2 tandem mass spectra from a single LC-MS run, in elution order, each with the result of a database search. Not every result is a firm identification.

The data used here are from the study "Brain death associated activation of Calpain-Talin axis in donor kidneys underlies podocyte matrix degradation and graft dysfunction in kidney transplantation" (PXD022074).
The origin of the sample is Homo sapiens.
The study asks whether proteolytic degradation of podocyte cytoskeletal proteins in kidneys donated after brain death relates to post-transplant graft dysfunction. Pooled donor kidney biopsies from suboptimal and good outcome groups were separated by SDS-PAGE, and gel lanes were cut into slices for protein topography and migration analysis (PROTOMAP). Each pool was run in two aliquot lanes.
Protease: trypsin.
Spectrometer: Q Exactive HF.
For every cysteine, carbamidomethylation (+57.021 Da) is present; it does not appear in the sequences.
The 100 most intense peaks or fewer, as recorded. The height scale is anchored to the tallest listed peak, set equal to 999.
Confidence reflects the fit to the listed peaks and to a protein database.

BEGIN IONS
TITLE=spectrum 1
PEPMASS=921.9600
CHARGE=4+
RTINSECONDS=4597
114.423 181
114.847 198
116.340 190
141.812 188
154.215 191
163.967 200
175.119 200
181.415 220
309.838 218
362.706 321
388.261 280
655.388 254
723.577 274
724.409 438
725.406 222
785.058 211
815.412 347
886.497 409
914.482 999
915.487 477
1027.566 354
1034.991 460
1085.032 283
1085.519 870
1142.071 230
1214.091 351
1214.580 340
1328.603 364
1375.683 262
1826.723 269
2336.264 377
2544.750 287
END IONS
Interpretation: RGITNLCVIGGDGSLTGADTFRSEWSDLLSDLQ[Deamidated]K at M+2 (toss-up); RGITNLCVIGGDGSLTGADTFRSEWSDLLSDLQK at M+3 (long shot)
The extra dalton could be deamidation or an isotope peak.
Fragment annotation, taking the likeliest candidate:
* 1034.991 = y18 2+
* 1085.519 = y19 2+
* 1142.071 = y20 2+
* 1214.091 = y22 2+
* 1328.603 = y25 2+
* 655.388 = b6
* 815.412 = b7
* 914.482 = b8
* 1027.566 = b9
* 915.487 = b8 isotope

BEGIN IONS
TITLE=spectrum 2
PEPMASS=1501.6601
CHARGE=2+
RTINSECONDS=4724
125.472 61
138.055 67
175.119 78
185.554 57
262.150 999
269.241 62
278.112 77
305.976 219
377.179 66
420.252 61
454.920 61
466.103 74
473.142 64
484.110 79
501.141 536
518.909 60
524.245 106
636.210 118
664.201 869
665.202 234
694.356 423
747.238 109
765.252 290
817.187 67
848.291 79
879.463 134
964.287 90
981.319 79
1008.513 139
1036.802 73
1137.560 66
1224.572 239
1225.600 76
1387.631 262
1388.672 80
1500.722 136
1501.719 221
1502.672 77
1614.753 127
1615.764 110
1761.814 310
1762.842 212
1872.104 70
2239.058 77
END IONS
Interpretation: CN[Ammonia-loss]ENYTTDFIFNLYSEEGKGIFDSR (long shot); CNEN[Ammonia-loss]YTTDFIFNLYSEEGKGIFDSR (long shot)
Localization is not certain.
Fragment annotation, taking the likeliest candidate:
* 175.119 = y1
* 262.150 = y2
* 377.179 = y3
* 524.245 = y4
* 694.356 = y6
* 879.463 = y8
* 1008.513 = y9
* 1137.560 = y10
* 1224.572 = y11
* 1387.631 = y12
* 1614.753 = y14
* 1761.814 = y15
* 501.141 = b4
* 664.201 = b5
* 765.252 = b6
* 981.319 = b8
* 484.110 = b4-NH3
* 747.238 = b6-H2O
* 848.291 = b7-H2O
* 964.287 = b8-NH3
* 473.142 = a4
* 636.210 = a5
* 278.112 = int NY
* 665.202 = b5 isotope
* 1615.764 = y14 isotope